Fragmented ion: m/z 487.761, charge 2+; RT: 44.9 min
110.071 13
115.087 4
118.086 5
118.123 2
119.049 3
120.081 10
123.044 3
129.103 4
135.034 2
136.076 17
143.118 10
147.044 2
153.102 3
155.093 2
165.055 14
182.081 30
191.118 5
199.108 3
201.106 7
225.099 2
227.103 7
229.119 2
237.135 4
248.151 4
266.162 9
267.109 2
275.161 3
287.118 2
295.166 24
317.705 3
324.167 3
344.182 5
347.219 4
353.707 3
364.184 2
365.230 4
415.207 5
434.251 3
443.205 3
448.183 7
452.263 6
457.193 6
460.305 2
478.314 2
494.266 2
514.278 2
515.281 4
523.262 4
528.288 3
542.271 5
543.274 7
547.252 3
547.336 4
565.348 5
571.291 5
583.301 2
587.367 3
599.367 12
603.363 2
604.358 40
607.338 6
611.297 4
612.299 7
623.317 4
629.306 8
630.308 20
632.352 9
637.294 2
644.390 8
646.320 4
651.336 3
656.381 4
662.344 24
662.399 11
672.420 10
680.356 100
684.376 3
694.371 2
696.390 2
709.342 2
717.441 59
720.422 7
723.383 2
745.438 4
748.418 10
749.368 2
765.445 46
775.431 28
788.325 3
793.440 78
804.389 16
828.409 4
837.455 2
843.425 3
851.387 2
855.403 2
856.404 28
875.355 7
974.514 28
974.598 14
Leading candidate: HKVSPMLY
Match probability: 0.99
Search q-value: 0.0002 | Protein: Cullin-4A (CUL4A, Q13619)
Marked peaks: 680.36 -> b6; 793.44 -> b7; 765.45 -> a7; 182.08 -> y1; 974.51 -> precursor; 775.43 -> b7-H2O; 295.17 -> y2; 662.34 -> b6-H2O; 136.08 -> Imm-Y; 110.07 -> Imm-H; 266.16 -> b2; 452.26 -> b4; 365.23 -> b3; 523.26 -> y4; 248.15 -> b2-H2O; 347.22 -> b3-H2O; 434.25 -> b4-H2O; 275.16 -> b5²⁺; 837.46 -> y7
Likely co-fragmented peptide: FASHVSPEV (2+), giving 118.09 -> y1; 344.18 -> y3; 443.21 -> b4; 542.27 -> b5; 629.31 -> b6; 855.40 -> b8

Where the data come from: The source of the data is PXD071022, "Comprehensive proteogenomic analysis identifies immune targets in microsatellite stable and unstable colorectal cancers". Organism: Homo sapiens. The sample: material: primary tumor tissue (colon); clinical group: colorectal adenocarcinoma; extract: HLA class I peptides (W6/32 immunoprecipitation). No protease step here; the peptides were measured undigested. Spectra were acquired on Orbitrap Ascend.